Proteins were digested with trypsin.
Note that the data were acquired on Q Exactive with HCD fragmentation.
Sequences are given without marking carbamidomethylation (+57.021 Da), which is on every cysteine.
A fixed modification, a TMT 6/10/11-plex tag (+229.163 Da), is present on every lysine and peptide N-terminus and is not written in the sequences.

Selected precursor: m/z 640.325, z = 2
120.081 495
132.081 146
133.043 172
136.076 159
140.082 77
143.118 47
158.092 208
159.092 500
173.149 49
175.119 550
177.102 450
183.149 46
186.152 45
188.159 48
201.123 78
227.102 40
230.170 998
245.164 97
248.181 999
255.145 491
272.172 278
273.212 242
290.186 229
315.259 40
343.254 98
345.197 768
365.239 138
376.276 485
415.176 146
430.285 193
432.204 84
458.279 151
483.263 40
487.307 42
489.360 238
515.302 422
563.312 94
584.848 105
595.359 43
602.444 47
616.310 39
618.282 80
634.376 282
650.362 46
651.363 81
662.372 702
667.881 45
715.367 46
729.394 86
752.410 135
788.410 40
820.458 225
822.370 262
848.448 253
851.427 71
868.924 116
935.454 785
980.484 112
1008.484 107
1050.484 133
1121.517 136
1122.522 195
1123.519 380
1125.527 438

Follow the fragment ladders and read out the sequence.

The precursor at m/z 640.325, charge 2+, has a neutral mass of 1278.635 Da.

From the C-terminus, the y series, with water plus one proton (19.018) as its origin:
y1 175.119: +156.101 = R
y2 272.172: +97.053 = P
y3 432.204: +160.032 = C(+57.02)
y4 618.282: +186.078 = W
y6 822.370: +204.088 = a gap (could be F + G, in either order)
y7 935.454: +113.084 = L/I
Going from the last y ion to the whole peptide (MH+): 344.19 = D with the terminal +229.16

The b-ion series, read from the N-terminus, with a start of 1.007 (one proton):
b1 345.197: +344.190 = D with the terminal +229.16
b2 458.279: +113.082 = L/I
b3 515.302: +57.023 = G
b4 662.372: +147.070 = F
b5 848.448: +186.076 = W
b6 1008.484: +160.036 = C(+57.02)
Mass difference, last b ion to MH+ minus H2O: 253.15 = a gap (could be P + R, in either order)

The peptide assignment is DIGFWCPR, for which the calculated mass is 1278.638 Da. Caveat: nothing in these steps tells L from I.

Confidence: 99%
Peaks accounted for: 120.081 (imm(F)); 133.043 (imm(C(cam))); 158.092 (y(1)-17); 159.092 (imm(W)); 175.119 (y(1)); 230.170 (whole tag); 255.145 (y(2)-17); 272.172 (y(2)); 345.197 (b(1)); 415.176 (y(3)-17); 430.285 (a(2)); 432.204 (y(3)); 458.279 (b(2)); 487.307 (a(3)); 515.302 (b(3)); 618.282 (y(4)); 634.376 (a(4)); 662.372 (b(4)); 820.458 (a(5)); 822.370 (y(6)); 848.448 (b(5)); 935.454 (y(7)); 980.484 (a(6)); 1008.484 (b(6))